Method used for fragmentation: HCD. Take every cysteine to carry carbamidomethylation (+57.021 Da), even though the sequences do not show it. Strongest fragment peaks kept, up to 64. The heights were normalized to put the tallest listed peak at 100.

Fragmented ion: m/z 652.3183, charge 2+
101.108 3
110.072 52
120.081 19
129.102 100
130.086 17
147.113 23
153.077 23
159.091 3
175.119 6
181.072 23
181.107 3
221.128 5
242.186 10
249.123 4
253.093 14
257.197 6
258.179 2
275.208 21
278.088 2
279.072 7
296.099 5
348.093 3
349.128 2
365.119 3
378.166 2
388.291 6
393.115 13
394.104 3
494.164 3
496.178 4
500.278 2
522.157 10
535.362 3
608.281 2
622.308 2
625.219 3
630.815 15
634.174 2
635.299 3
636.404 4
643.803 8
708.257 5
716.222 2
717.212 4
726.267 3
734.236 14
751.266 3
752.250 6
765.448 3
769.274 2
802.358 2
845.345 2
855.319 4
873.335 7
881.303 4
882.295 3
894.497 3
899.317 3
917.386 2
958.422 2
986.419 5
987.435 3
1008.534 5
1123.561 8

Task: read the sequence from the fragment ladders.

The uncharged mass of the precursor at m/z 652.3183 (2+) is 1302.622 Da.

y ions, from the C-terminus, starting at water plus a proton (19.018):
y1 147.113: +128.095 = K
y2 275.208: +128.095 = K
y3 388.291: +113.083 = L/I
y4 535.362: +147.071 = F
y5 636.404: +101.042 = T
y6 765.448: +129.044 = E
y7 894.497: +129.049 = E
y8 1008.534: +114.037 = N
y9 1123.561: +115.027 = D
Step from the last y ion to MH+: 180.07 = H with the terminal +43.01

The b ladder begins at 1.007 (a proton) and is read from the N-terminus:
b1 181.072: +180.065 = H with the terminal +43.01
b2 296.099: +115.027 = D
b ion 769.274: +473.175 = a gap that this step does not resolve

We match the spectrum to [+43.0058]-HDNEETFLKK, calculated mass 1302.620 Da. Note that the steps do not separate L from I.

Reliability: near certain
Identified fragments: 101.108 K immonium | 110.072 H immonium | 120.081 F immonium | 129.102 y1-H2O | 130.086 y1-NH3 | 147.113 y1 | 153.077 a1 | 181.072 b1 | 221.128 int TF-CO | 242.186 int LK | 249.123 int TF | 257.197 y2-H2O | 258.179 y2-NH3 | 275.208 y2 | 278.088 b2-H2O | 296.099 b2 | 378.166 int ETF | 388.291 y3 | 393.115 b3-NH3 | 522.157 b4-NH3 | 535.362 y4 | 636.404 y5 | 643.803 p-NH3++ | 751.266 b6-H2O | 752.250 b6-NH3 | 765.448 y6 | 769.274 b6 | 894.497 y7 | 899.317 b7-NH3 | 1008.534 y8 | 1123.561 y9